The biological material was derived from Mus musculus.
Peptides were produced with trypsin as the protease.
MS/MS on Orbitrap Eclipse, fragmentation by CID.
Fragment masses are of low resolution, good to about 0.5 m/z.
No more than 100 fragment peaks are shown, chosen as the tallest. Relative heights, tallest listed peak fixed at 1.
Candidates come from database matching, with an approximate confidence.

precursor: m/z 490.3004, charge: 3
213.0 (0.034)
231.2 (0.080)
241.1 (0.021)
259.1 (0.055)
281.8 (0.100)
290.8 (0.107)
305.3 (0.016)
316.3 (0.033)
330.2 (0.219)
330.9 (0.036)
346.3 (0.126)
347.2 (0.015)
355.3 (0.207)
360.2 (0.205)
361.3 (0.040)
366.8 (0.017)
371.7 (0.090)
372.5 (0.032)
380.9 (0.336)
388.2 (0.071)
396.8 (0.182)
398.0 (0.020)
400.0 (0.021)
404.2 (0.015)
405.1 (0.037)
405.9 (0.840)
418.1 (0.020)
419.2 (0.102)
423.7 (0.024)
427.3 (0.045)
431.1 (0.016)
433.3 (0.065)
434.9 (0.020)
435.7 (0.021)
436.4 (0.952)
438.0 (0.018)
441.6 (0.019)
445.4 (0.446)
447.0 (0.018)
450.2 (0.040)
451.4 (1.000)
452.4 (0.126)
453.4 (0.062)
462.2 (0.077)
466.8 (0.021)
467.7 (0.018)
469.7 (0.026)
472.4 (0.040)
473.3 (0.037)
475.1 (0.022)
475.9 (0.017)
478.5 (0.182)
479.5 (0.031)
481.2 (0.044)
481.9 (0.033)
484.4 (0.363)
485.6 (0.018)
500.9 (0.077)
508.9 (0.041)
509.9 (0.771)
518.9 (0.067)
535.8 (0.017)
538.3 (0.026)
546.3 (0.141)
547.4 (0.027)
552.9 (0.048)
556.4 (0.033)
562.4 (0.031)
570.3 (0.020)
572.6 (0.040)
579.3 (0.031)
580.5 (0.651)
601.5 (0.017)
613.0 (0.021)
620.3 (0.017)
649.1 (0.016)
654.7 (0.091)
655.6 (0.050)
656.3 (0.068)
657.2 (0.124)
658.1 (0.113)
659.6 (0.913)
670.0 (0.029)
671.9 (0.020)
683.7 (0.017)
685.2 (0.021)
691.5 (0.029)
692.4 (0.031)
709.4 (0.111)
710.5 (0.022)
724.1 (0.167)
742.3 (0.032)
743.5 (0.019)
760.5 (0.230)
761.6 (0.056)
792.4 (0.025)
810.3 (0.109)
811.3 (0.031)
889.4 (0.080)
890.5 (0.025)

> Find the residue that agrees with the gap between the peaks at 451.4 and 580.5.
That is a gap of 129.1, so it matches glutamate (E) (residue mass 129.0).

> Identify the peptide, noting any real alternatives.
{"(tmtpro)-QLITEEK(tmtpro)": 0.99}

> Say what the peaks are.
290.8 = y2 2+, 355.3 = y3 2+, 371.7 = b4-H2O 2+, 380.9 = b4 2+, 396.8 = y4-H2O 2+, 405.9 = y4 2+, 436.4 = b5-H2O 2+, 445.4 = b5 2+, 451.4 = y1, 452.4 = y1 13C, 484.4 = precursor-H2O 3+, 509.9 = b6 2+, 546.3 = b2, 547.4 = b2 13C, 580.5 = y2, 659.6 = b3, 709.4 = y3, 710.5 = y3 13C, 760.5 = b4, 761.6 = b4 13C, 810.3 = y4, 811.3 = y4 13C, 889.4 = b5, 890.5 = b5 13C

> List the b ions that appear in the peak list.
b2, b3, b4, b5 and b6.

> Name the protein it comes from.
Dipeptidyl peptidase 4 (Dpp4, P28843), residues 135 to 141.

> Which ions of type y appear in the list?
y1, y2, y3 and y4.

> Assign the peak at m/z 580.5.
That's y2 at m/z 580.5, in other words the last 2 residues (EK), charge 1+.